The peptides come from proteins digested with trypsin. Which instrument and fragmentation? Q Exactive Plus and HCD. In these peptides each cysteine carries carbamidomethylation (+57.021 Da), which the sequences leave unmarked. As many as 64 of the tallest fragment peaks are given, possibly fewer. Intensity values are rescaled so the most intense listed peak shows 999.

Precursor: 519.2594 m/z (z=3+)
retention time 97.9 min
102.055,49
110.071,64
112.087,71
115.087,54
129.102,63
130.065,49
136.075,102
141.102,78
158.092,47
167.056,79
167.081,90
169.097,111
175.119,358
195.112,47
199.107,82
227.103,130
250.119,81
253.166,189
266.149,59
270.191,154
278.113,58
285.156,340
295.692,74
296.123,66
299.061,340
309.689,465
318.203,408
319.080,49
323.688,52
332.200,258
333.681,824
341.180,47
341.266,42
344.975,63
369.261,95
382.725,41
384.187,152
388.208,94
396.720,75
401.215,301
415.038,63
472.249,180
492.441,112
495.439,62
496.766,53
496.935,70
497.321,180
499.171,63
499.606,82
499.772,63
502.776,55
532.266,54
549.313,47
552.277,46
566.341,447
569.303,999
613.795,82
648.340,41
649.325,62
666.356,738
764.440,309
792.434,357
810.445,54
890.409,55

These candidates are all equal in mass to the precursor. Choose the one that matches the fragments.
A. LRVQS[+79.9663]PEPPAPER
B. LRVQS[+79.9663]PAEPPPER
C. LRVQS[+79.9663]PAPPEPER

A, that is, LRVQS[+79.9663]PEPPAPER. Number of matched b and y ions: 11 for A, 5 for B and 5 for C.

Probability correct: 0.99
Matched peaks:
102.055	immonium E
112.087	immonium R-NH3
141.102	int PA-CO
158.092	y1-NH3
169.097	int PA
175.119	y1
195.112	int PP
199.107	int PE-CO
227.103	int PE
253.166	b2-NH3
266.149	int PPA
270.191	b2
285.156	y5^2+
332.200	b6-H3PO4^2+
333.681	y6^2+
341.266	a3
369.261	b3
384.187	y3-NH3
396.720	b7-H3PO4^2+
401.215	y3
472.249	y4
497.321	b4
552.277	y5-NH3
566.341	b5-H3PO4
569.303	y5
648.340	y6-H2O
649.325	y6-NH3
666.356	y6
792.434	b7-H3PO4
890.409	b7